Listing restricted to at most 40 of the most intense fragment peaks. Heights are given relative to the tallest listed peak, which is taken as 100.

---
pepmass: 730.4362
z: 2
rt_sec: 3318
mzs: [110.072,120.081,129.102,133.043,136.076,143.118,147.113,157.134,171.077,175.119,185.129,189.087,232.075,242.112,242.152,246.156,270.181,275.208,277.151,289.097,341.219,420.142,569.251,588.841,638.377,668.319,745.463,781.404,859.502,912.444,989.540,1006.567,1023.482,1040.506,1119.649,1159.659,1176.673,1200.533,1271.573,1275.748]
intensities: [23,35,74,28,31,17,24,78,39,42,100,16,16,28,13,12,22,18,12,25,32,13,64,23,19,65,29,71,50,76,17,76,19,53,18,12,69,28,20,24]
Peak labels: 147.113 y1 | 275.208 y2 | 745.463 y7 | 859.502 y8 | 1006.567 y9 | 1119.649 y10 | 1176.673 y11 | 588.841 y11++ | 1275.748 y12 | 638.377 y12++ | 185.129 b2 | 341.219 b4 | 129.102 y1-H2O | 989.540 y9-NH3 | 1159.659 y11-NH3 | 157.134 a2 | 270.181 internal-LVG | 120.081 F immonium
Likeliest peptide: ALVGLFNGQTALKK, confident, 99%
Elemental formula: C67H114N18O18
Monoisotopic mass: 1458.8558 Da
Mass error: +1.4 ppm
Bond coverage: 8 of 13
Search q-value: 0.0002
Precursor neutral mass: 1458.858 Da
Residues the ladder does not order: A1-L2, G8-L12

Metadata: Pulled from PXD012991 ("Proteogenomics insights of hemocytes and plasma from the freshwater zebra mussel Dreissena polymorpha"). Species of origin: Dreissena polymorpha. Enzyme: trypsin. Run on Q Exactive.